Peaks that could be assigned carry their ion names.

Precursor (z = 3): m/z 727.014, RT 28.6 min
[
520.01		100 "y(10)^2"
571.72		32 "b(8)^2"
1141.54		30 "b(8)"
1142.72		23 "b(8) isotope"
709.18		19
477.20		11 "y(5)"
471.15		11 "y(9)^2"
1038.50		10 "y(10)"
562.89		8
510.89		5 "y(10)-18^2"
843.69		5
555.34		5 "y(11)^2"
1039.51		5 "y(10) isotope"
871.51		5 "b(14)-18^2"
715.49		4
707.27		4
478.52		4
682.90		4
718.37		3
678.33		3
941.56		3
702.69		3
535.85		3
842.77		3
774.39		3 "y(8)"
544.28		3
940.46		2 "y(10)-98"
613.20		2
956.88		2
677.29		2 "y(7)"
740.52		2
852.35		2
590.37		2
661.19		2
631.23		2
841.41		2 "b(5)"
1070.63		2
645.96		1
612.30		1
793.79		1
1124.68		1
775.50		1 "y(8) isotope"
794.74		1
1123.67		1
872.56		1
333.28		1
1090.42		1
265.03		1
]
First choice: [+229.1629]-VYTFTDNAPS[+79.9663]PSIGSASR
Conf.: 0.98
PTMs: a TMT 6/10/11-plex tag on the N-terminus and phosphorylation on S10
Formula: C89[13C]4H145N23[15N]O34P
Monoisotopic mass: 2178.0197 Da
Explained intensity: 72%
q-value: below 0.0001
Protein: Zinc finger protein 608 (ZNF608, Q9ULD9)
Measured neutral mass: 2178.020 Da

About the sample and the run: Organism(s): Homo sapiens. Sample conditions: strain: ALL-5 primary acute lymphoblastic leukemia cells; material: cells (G1 phase, elutriated); health: acute lymphoblastic leukemia; medium: Iscove's Modified Dulbecco's Medium with supplements; extract: phosphopeptide enriched (TiO2 and Fe-NTA). The digest was prepared with trypsin. The instrument was Orbitrap Fusion Lumos. Expect fragment mass errors of up to 0.5 m/z.